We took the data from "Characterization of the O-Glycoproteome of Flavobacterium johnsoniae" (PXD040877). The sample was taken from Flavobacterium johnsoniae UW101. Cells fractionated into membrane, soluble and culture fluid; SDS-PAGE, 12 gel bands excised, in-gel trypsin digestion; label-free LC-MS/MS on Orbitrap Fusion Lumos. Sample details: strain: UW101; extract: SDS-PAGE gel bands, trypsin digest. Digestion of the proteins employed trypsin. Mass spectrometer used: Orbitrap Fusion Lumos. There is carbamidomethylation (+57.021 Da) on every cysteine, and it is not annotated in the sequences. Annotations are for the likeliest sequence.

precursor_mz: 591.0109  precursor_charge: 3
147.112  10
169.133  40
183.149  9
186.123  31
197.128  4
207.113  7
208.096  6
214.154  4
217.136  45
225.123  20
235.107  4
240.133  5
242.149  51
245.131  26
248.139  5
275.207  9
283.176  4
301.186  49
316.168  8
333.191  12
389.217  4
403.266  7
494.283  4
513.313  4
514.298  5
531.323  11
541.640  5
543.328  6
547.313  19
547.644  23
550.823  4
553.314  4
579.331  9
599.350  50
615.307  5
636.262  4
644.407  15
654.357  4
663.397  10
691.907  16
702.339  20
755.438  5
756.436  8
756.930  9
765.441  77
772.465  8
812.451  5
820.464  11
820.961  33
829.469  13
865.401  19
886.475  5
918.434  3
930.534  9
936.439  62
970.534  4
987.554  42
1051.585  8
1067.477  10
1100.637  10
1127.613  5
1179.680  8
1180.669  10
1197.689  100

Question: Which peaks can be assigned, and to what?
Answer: 147.112 y1 +K, 275.207 y2 +K, 403.266 y3 +Q, 531.323 y4 +Q, 644.407 y5 +L, 772.465 y6 +Q, 930.534 y8 +GT, 987.554 y9 +G, 494.283 y9^2, 1100.637 y10 +I, 550.823 y10^2, 1197.689 y11 +P, 599.350 y11^2, 663.397 y12^2 +K, 691.907 y13^2 +G, 765.441 y14^2 +F, 829.469 y15^2 +Q, 553.314 y15^3, 242.149 b2 +IQ, 389.217 b3 +F, 1127.613 b11, 513.313 y4-H2O, 514.298 y4-NH3, 755.438 y6-NH3, 970.534 y9-NH3, 1179.680 y11-H2O, 1180.669 y11-NH3, 756.436 y14-H2O^2, 756.930 y14-NH3^2, 820.464 y15-H2O^2, 820.961 y15-NH3^2, 225.123 b2-NH3, 654.357 b6-NH3, 214.154 a2, 186.123 internal-GK, 283.176 internal-GKP, 333.191 internal-FGK

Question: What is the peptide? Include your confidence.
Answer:
* IQFGKPIGGTQLQQKK, probability 0.99
Probable co-eluting peptide: LMAYSNAEPGK [z=2] - 245.131 b2, 301.186 y3, 316.168 b3, 615.307 y6, 702.339 y7, 865.401 y8, 936.439 y9, 1067.477 y10